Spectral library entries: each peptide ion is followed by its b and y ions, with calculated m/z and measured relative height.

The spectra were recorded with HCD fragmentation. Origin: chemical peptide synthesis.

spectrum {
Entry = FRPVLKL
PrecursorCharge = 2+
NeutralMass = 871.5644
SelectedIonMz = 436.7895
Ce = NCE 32
mz & Relative % & Annotation \\
132.102 & 15 & y1 \\
260.197 & 19 & y2 \\
304.177 & 21 & b2 \\
373.281 & 2 & y3 \\
500.298 & 45 & b4 \\
569.402 & 6 & y5 \\
613.382 & 100 & b5 \\
741.477 & 24 & b6 \\
}

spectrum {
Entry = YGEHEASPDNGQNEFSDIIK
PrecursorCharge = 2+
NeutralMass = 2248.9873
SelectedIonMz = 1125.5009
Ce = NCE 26
mz & Relative % & Annotation \\
147.113 & 3 & y1 \\
260.197 & 14 & y2 \\
373.281 & 18 & y3 \\
487.194 & 25 & b4 \\
488.308 & 6 & y4 \\
575.340 & 11 & y5 \\
616.236 & 56 & b5 \\
687.273 & 61 & b6 \\
722.408 & 12 & y6 \\
774.305 & 100 & b7 \\
851.451 & 5 & y7 \\
939.364 & 34 & b17++ \\
950.937 & 55 & y17++ \\
965.494 & 11 & y8 \\
986.385 & 35 & b9 \\
995.906 & 27 & b18++ \\
1015.458 & 11 & y18++ \\
1052.448 & 34 & b19++ \\
1100.428 & 15 & b10 \\
1150.574 & 14 & y10 \\
1264.617 & 27 & y11 \\
1285.508 & 6 & b12 \\
1476.697 & 67 & y13 \\
1563.729 & 28 & y14 \\
1634.766 & 18 & y15 \\
}

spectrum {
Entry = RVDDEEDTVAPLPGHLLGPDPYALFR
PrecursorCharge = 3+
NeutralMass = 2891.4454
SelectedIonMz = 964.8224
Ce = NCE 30
mz & Relative % & Annotation \\
175.119 & 7 & y1 \\
322.187 & 2 & y2 \\
371.204 & 9 & b3 \\
435.271 & 1 & y3 \\
480.699 & 6 & b8++ \\
486.231 & 14 & b4 \\
506.309 & 1 & y4 \\
530.233 & 6 & b9++ \\
565.752 & 6 & b10++ \\
614.278 & 3 & b11++ \\
615.273 & 3 & b5 \\
699.880 & 8 & y12++ \\
744.316 & 1 & b6 \\
766.425 & 100 & y6 \\
776.917 & 34 & y14++ \\
816.387 & 41 & b15++ \\
872.929 & 24 & b16++ \\
881.452 & 1 & y7 \\
881.986 & 9 & y16++ \\
917.504 & 3 & y17++ \\
929.471 & 18 & b17++ \\
957.981 & 9 & b18++ \\
960.391 & 11 & b8 \\
978.504 & 24 & y8 \\
1017.562 & 1 & y19++ \\
1035.526 & 55 & y9 \\
1059.459 & 16 & b9 \\
1064.021 & 13 & b20++ \\
1130.496 & 42 & b10 \\
1148.610 & 42 & y10 \\
1227.549 & 1 & b11 \\
1261.694 & 19 & y11 \\
1340.633 & 43 & b12 \\
1398.753 & 1 & y12 \\
1455.774 & 4 & y13 \\
1494.707 & 9 & b14 \\
1552.827 & 9 & y14 \\
}

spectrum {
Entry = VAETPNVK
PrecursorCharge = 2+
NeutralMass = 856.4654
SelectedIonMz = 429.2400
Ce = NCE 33
mz & Relative % & Annotation \\
147.113 & 42 & y1 \\
171.113 & 51 & b2 \\
246.181 & 15 & y2 \\
300.155 & 4 & b3 \\
360.224 & 13 & y3 \\
457.277 & 100 & y4 \\
558.325 & 39 & y5 \\
612.299 & 6 & b6 \\
687.367 & 47 & y6 \\
758.404 & 65 & y7 \\
}

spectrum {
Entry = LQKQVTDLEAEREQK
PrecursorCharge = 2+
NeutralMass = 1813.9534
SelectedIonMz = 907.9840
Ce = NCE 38
mz & Relative % & Annotation \\
147.113 & 13 & y1 \\
242.150 & 59 & b2 \\
275.171 & 4 & y2 \\
370.245 & 9 & b3 \\
404.214 & 4 & y3 \\
498.303 & 59 & b4 \\
560.315 & 29 & y4 \\
597.372 & 8 & b5 \\
689.358 & 12 & y5 \\
760.395 & 40 & y6 \\
787.413 & 14 & y13++ \\
889.437 & 33 & y7 \\
1002.521 & 100 & y8 \\
1117.548 & 30 & y9 \\
1218.596 & 97 & y10 \\
1317.664 & 99 & y11 \\
1445.723 & 49 & y12 \\
1573.818 & 18 & y13 \\
}

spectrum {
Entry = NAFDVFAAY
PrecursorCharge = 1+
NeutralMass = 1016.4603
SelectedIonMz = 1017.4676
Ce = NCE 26
mz & Relative % & Annotation \\
182.081 & 2 & y1 \\
186.087 & 16 & b2 \\
253.118 & 9 & y2 \\
324.155 & 4 & y3 \\
333.156 & 27 & b3 \\
448.183 & 100 & b4 \\
471.224 & 14 & y4 \\
547.251 & 100 & b5 \\
570.292 & 3 & y5 \\
694.320 & 53 & b6 \\
765.357 & 80 & b7 \\
836.394 & 61 & b8 \\
}

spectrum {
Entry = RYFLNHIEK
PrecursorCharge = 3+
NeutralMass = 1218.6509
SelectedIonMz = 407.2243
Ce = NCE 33
mz & Relative % & Annotation \\
147.113 & 68 & y1 \\
263.653 & 12 & y4++ \\
276.155 & 13 & y2 \\
320.172 & 35 & b2 \\
389.239 & 16 & y3 \\
416.217 & 18 & b6++ \\
467.240 & 67 & b3 \\
526.298 & 12 & y4 \\
580.324 & 36 & b4 \\
640.341 & 6 & y5 \\
694.367 & 100 & b5 \\
831.426 & 18 & b6 \\
}